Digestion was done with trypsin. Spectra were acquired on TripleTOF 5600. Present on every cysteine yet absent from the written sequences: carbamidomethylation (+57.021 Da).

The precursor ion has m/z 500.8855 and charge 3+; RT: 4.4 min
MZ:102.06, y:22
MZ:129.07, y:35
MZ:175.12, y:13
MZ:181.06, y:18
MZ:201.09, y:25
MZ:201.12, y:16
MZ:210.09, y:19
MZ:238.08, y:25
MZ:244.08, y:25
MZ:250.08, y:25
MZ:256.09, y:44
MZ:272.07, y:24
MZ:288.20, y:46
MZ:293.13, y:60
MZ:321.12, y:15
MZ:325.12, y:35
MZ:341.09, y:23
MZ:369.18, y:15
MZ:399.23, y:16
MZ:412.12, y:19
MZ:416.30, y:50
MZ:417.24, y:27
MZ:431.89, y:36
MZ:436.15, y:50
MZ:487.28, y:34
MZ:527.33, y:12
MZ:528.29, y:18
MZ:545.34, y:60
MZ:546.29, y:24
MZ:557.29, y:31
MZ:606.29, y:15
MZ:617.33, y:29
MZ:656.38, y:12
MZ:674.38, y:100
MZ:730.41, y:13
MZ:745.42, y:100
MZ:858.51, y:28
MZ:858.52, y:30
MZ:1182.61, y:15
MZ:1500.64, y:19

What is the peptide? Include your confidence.
ECS(ph)ADLAEELRK, probability 0.99

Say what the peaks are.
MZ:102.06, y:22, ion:a1
MZ:129.07, y:35, ion:unassigned
MZ:175.12, y:13, ion:unassigned
MZ:181.06, y:18, ion:unassigned
MZ:201.09, y:25, ion:unassigned
MZ:201.12, y:16, ion:unassigned
MZ:210.09, y:19, ion:unassigned
MZ:238.08, y:25, ion:unassigned
MZ:244.08, y:25, ion:unassigned
MZ:250.08, y:25, ion:unassigned
MZ:256.09, y:44, ion:unassigned
MZ:272.07, y:24, ion:b2-H2O
MZ:288.20, y:46, ion:unassigned
MZ:293.13, y:60, ion:unassigned
MZ:321.12, y:15, ion:unassigned
MZ:325.12, y:35, ion:unassigned
MZ:341.09, y:23, ion:unassigned
MZ:369.18, y:15, ion:unassigned
MZ:399.23, y:16, ion:unassigned
MZ:412.12, y:19, ion:unassigned
MZ:416.30, y:50, ion:y3
MZ:417.24, y:27, ion:unassigned
MZ:431.89, y:36, ion:unassigned
MZ:436.15, y:50, ion:unassigned
MZ:487.28, y:34, ion:y8++
MZ:527.33, y:12, ion:y4-H2O
MZ:528.29, y:18, ion:unassigned
MZ:545.34, y:60, ion:y4
MZ:546.29, y:24, ion:unassigned
MZ:557.29, y:31, ion:y10-H3PO4++
MZ:606.29, y:15, ion:y10++
MZ:617.33, y:29, ion:unassigned
MZ:656.38, y:12, ion:y5-H2O
MZ:674.38, y:100, ion:y5
MZ:730.41, y:13, ion:unassigned
MZ:745.42, y:100, ion:y6
MZ:858.51, y:28, ion:y7
MZ:858.52, y:30, ion:unassigned
MZ:1182.61, y:15, ion:unassigned
MZ:1500.64, y:19, ion:precursor